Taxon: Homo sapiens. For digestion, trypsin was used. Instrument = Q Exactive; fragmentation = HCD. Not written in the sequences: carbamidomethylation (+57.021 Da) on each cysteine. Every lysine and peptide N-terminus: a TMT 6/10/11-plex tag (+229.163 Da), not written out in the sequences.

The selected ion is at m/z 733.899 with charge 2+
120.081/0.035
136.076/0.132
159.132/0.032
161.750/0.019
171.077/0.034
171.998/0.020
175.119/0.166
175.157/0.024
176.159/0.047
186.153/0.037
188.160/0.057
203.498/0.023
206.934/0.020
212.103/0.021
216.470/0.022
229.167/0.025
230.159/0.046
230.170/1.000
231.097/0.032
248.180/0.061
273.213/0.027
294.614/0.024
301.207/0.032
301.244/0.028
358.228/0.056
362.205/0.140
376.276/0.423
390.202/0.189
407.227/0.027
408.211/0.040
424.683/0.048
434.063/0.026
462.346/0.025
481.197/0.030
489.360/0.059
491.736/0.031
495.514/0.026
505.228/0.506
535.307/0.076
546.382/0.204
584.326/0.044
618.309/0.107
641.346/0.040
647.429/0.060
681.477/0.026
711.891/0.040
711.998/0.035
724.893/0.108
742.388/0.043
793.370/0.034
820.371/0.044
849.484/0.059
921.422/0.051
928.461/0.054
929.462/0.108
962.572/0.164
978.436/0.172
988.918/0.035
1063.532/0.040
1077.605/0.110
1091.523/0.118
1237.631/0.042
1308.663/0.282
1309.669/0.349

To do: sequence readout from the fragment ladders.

The precursor's neutral mass is 1465.783 Da, given m/z 733.899 and charge 2+.

y-ion series, C-terminus onward, starting at 19.018 (water plus a proton):
y1 376.276: +357.258 = K(+229.16)
y2 489.360: +113.084 = L/I
y3 546.382: +57.022 = G
y4 647.429: +101.047 = T
y6 849.484: +202.055 = a gap that could be D + S
y7 962.572: +113.088 = L/I
y8 1077.605: +115.033 = D
Subtract the last y ion from the whole peptide (MH+): 389.19 = C(+57.02) with the terminal +229.16

For the b series, read from the N-terminus and start from a proton (1.007):
b1 390.202: +389.195 = C(+57.02) with the terminal +229.16
b2 505.228: +115.026 = D
b3 618.309: +113.081 = L/I
b5 820.371: +202.062 = a gap that could be A + M, or D + S
b6 921.422: +101.051 = T
b7 978.436: +57.014 = G
b8 1091.523: +113.087 = L/I
Difference between MH+ less water and the last b ion: 357.26 = K(+229.16)

What the steps support is CDL(202.062 Da)TGLK; they leave the rest open. Mass does not tell L from I, so L stands for either.

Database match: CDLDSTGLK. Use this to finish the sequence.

202.062 Da is DS, whose residues add up to 202.059.
The whole peptide comes to 1465.785 Da, against 1465.783 measured.

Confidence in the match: high, 99%
Annotated peaks:
230.170	cleaved tag
505.228	b2
376.276	y1
546.382	y3
390.202	b1
978.436	b7
962.572	y7
362.205	a1
1091.523	b8
1077.605	y8
724.893	prec-H2O²⁺
618.309	b3
647.429	y4
489.360	y2
849.484	y6
921.422	b6
820.371	b5
1063.532	a8